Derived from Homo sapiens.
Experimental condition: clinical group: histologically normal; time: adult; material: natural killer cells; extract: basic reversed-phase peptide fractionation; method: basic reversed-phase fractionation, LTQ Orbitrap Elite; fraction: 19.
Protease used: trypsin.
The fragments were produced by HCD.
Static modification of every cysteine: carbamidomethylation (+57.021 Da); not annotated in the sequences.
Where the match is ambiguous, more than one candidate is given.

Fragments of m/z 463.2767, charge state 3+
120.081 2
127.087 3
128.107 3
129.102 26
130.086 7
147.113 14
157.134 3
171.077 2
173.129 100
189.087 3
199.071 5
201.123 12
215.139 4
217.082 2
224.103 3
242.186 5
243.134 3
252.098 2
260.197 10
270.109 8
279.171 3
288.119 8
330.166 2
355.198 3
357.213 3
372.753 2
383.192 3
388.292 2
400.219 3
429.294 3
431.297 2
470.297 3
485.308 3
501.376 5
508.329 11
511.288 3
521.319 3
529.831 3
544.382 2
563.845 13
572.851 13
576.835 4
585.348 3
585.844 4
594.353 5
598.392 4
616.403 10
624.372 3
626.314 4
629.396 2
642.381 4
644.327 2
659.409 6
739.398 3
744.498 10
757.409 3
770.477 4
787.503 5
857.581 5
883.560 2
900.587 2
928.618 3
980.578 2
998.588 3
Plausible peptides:
  (carb)-SLESALKDLKIK - 99%
Precursor error: +0.0 ppm
Matched peaks:
147.11 y1 +K
260.20 y2 +I
388.29 y3 +K
501.38 y4 +L
616.40 y5 +D
744.50 y6 +K
372.75 y6++
857.58 y7 +L
429.29 y7++
928.62 y8 +A
508.33 y9++ +S
572.85 y10++ +E
629.40 y11++ +L
644.33 b6
129.10 y1-H2O
130.09 y1-NH3
242.19 y2-H2O
598.39 y5-H2O
563.85 y10-H2O++
626.31 b6-H2O
270.11 internal ESA-H2O
288.12 internal ESA
330.17 internal LES
357.21 internal LKD
470.30 internal LKDL
485.31 internal KDLK